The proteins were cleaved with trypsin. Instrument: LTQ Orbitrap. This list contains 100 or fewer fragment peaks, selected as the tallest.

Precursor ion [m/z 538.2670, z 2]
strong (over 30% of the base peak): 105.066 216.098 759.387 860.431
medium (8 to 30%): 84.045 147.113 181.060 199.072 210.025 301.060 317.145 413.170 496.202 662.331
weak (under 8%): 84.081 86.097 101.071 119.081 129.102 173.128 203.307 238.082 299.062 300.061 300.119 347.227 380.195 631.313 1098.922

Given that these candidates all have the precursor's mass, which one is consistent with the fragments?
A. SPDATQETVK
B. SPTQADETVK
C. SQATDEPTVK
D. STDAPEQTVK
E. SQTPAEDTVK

E, peptide SQTPAEDTVK.

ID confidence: very strong
Annotation: 216.10 b2, 759.39 y7, 860.43 y8, 317.15 b3, 84.05 E-H2O immonium, 147.11 y1, 199.07 b2-NH3, 662.33 y6, 380.20 y7^2, 129.10 y1-H2O, 84.08 K-NH3 immonium, 101.07 Q immonium, 300.12 b3-NH3, 347.23 y3